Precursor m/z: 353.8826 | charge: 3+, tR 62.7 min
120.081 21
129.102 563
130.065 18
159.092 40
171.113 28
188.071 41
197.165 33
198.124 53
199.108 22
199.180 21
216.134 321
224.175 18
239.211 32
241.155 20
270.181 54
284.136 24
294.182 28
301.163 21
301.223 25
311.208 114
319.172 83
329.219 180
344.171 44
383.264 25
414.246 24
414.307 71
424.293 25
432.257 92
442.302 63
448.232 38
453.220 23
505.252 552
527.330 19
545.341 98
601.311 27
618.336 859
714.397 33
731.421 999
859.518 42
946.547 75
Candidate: ISKILGSRW, 99%
Mods: none; Elemental formula: C49H82N14O12; Precursor mass error: +2.2 ppm; Matched intensity: 75%; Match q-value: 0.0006; Order not shown by the fragments: S7-W9
Peak labels: 159.092 = imm(W), 171.113 = internal-LG, 198.124 = internal-SK-H2O, 216.134 = internal-SK, 301.163 = internal-GSR, 301.223 = a3, 311.208 = b3-H2O, 329.219 = b3, 344.171 = y2-NH3, 414.246 = internal-LGSR, 414.307 = a4, 424.293 = b4-H2O, 442.302 = b4, 448.232 = y3, 505.252 = y4, 601.311 = y5-NH3, 618.336 = y5, 714.397 = y6-NH3, 731.421 = y6, 859.518 = y7, 946.547 = y8

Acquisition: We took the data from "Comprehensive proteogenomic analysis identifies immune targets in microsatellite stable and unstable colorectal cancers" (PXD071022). The material is from Homo sapiens. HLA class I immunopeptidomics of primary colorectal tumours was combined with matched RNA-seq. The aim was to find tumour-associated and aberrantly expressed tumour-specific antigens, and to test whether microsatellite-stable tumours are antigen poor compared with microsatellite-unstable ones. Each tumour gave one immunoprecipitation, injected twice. Experimental condition: material: primary tumor tissue (colon); clinical group: colorectal adenocarcinoma; extract: HLA class I peptides (W6/32 immunoprecipitation). There was no protease digestion in this experiment. Measurements were performed with Orbitrap Ascend as the instrument.